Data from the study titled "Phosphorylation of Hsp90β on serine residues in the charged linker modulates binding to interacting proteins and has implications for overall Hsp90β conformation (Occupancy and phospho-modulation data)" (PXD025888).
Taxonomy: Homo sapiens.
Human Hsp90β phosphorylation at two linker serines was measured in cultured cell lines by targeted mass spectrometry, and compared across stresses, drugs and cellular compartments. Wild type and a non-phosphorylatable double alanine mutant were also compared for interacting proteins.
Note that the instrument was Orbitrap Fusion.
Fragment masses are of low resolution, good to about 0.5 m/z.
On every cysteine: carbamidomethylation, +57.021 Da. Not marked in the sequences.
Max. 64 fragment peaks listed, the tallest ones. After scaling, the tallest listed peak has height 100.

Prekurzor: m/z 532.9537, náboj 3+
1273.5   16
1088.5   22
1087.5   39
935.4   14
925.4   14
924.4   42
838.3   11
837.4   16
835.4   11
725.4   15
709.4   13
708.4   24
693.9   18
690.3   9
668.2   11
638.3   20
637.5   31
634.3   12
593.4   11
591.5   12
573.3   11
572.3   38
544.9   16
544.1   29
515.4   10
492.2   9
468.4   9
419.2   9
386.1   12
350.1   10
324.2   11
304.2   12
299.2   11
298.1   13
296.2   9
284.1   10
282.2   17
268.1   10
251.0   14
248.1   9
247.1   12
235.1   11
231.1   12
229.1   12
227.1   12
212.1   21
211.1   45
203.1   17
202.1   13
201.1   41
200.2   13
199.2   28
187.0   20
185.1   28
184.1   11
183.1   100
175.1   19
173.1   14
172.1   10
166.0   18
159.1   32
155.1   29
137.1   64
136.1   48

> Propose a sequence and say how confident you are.
PLISVYSEK[+8.0142]GESSGK[+8.0142]
Confidence: 99%

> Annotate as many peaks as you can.
y1 +K[+8.0142] 155.1; y2 +G 212.1; y3 +S 299.2; y4 +S 386.1; y6 +GE 572.3; y7 +K[+8.0142] 708.4; y8 +E 837.4; y8^2 419.2; y9 +S 924.4; y10 +Y 1087.5; y10^2 544.1; y12 +SV 1273.5; y12^2 637.5; b2 +PL 211.1; b3 +I 324.2; y1-H2O 137.1; y7-H2O 690.3; b5-H2O 492.2; a2 183.1; a3 296.2; immonium Y 136.1; y6 13C 573.3; y7 13C 709.4; y9 13C 925.4; y10 13C 1088.5

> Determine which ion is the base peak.
m/z 183.1 is due to a2, that is, the first 2 residues (PL), charge 1+, minus CO.